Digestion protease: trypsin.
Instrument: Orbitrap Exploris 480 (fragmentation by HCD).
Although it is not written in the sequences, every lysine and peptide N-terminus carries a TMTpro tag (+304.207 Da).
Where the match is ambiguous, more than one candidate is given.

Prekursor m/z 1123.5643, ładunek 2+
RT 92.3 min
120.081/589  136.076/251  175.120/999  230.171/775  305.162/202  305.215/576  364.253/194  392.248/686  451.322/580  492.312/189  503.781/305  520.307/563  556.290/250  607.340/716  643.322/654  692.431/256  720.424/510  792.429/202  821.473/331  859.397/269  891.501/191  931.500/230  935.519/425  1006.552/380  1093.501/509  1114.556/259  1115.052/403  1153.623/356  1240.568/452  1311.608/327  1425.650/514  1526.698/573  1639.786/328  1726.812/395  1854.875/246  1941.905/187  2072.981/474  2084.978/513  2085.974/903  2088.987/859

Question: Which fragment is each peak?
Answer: y1 at 175.12, y4 at 556.29, y5 at 643.32, y7 at 859.40, y9 at 1093.50, y10 at 1240.57, y11 at 1311.61, y12 at 1425.65, y13 at 1526.70, y14 at 1639.79, y15 at 1726.81, y16 at 1854.88, b1 at 392.25, b2 at 520.31, b3 at 607.34, b4 at 720.42, b5 at 821.47, b6 at 935.52, b7 at 1006.55, b8 at 1153.62, y2-NH3 at 305.16, a1 at 364.25, a2 at 492.31, a4 at 692.43, p-H2O²⁺ at 1114.56, p-NH3²⁺ at 1115.05, imm F at 120.08, cleaved tag at 305.22

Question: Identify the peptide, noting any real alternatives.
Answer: SQSLTNAFSFSESSFFR [near certain]

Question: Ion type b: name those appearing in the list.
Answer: b1, b2, b3, b4, b5, b6, b7 and b8.

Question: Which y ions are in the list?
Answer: y1, y4, y5, y7, y9, y10, y11, y12, y13, y14, y15 and y16.

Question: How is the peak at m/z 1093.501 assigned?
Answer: The peak at m/z 1093.501 is the ion y9, which here means the last 9 residues (SFSESSFFR), charge 1+.

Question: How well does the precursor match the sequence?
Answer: m/z (calc) = 1123.5561; error = +7.3 ppm.